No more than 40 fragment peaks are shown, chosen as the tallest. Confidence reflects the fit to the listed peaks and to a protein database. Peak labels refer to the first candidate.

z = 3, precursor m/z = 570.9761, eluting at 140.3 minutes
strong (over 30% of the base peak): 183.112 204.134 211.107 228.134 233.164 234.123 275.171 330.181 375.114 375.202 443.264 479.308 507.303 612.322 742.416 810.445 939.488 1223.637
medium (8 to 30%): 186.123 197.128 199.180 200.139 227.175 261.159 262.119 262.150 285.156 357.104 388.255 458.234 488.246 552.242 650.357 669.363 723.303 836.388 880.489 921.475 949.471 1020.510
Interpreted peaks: 204.134 [y2 +GK]; 275.171 [y3 +A]; 388.255 [y4 +L]; 810.445 [y8]; 939.488 [y9 +E]; 1223.637 [y12 +GNI]; 612.322 [y12 2+]; 228.134 [b2 +IN]; 375.202 [b3 +F]; 186.123 [y2-H2O]; 921.475 [y9-H2O]; 211.107 [b2-NH3]; 200.139 [a2]; 285.156 [internal IGN]
What it could be:
#1 INFIGNIEGHDILAGK | 0.99
PTMs: none
Theoretical neutral mass: 1709.9101 Da
Bonds covered: 8 of 15
Protein match: Phosphate acyltransferase (plsX, Q8KAP3)
Residues: 202-217
Neutral mass: 1709.906 Da
Stretches of unproven order: I1-N2, G5-I7, G9-I12, G15-K16

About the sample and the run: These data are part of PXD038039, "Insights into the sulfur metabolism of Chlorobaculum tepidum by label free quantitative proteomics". Organism of origin: Chlorobaculum tepidum TLS. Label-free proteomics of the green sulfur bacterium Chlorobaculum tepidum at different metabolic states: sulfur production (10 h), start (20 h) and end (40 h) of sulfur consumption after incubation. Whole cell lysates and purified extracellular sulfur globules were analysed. Experimental condition: material: whole cell lysate; time: 40 hours post incubation. Enzyme: trypsin. Fragmentation method: HCD.